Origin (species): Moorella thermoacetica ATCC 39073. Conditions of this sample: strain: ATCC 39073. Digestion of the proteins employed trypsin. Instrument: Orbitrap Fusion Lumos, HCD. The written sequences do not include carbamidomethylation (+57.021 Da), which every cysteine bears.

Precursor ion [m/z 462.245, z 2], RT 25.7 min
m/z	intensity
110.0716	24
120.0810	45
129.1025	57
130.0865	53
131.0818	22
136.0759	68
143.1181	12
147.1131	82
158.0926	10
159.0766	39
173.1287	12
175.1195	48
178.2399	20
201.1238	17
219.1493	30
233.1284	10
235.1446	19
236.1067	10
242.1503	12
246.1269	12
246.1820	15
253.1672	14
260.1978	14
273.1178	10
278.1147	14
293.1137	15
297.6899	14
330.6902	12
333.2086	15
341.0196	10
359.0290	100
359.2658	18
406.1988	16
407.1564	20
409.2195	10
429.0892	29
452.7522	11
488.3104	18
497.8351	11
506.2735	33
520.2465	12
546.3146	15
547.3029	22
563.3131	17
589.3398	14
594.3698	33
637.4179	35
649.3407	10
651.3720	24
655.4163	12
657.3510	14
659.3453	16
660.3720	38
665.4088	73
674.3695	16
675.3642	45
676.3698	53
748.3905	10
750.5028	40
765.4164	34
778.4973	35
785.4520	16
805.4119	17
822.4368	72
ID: TGNYELVK (confidence 99%)
Bonds covered: 7 of 7 | Species: Moorella thermoacetica | Neutral mass: 922.475 Da
Ion assignments: {"129.1025": "y1-H2O", "130.0865": "y1-NH3", "131.0818": "a2", "136.0759": "Imm-Y", "147.1131": "y1", "159.0766": "b2", "246.1820": "y2", "273.1178": "b3", "359.2658": "y3", "406.1988": "int(YEL)", "407.1564": "int(NYE)", "488.3104": "y4", "651.3720": "y5", "748.3905": "y6-NH3", "765.4164": "y6", "805.4119": "y7-NH3", "822.4368": "y7"}